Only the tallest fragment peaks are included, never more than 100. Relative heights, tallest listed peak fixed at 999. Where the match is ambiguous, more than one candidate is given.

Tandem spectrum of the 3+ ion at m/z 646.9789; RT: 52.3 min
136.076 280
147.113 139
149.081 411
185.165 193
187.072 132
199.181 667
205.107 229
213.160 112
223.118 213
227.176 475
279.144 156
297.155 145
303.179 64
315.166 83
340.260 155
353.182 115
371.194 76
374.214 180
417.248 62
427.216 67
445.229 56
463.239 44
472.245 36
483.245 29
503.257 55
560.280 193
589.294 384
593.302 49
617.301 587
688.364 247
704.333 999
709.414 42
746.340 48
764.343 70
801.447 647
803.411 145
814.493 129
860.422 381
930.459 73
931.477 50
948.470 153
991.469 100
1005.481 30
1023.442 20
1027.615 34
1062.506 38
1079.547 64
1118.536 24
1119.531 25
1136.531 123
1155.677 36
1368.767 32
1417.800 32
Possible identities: {"EKDVEYLAMGVSGGEAGAR": "99%"}
PTMs: none | Calculated monoisotopic mass: 1937.9153 Da | Bond coverage: 12 of 18 | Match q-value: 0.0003 | Protein: 6-phosphogluconate dehydrogenase, decarboxylating (PF3D7_1454700, Q8IKT2) | Position in protein: 117-135 | Protein's organism: Plasmodium falciparum | Order not fixed by the main ion series: E1-V4, E5-Y6, G17-R19
Labelled peaks: 303.18 = y3 | 374.21 = y4 | 503.26 = y5 | 560.28 = y6 | 617.30 = y7 | 704.33 = y8 | 803.41 = y9 | 860.42 = y10 | 991.47 = y11 | 1062.51 = y12 | 472.25 = b4 | 764.34 = b6 | 948.47 = b8 | 1136.53 = b10 | 746.34 = b6-H2O | 930.46 = b8-H2O | 1118.54 = b10-H2O | 136.08 = Imm-Y | 1119.53 = b10-H2O M+1

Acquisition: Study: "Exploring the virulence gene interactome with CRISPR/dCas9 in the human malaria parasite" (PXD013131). Biological source: Plasmodium falciparum 3D7. Recorded for this sample: strain: 3D7. Digested with trypsin. The fragmentation method was HCD, and the measurements were made on Q Exactive HF-X.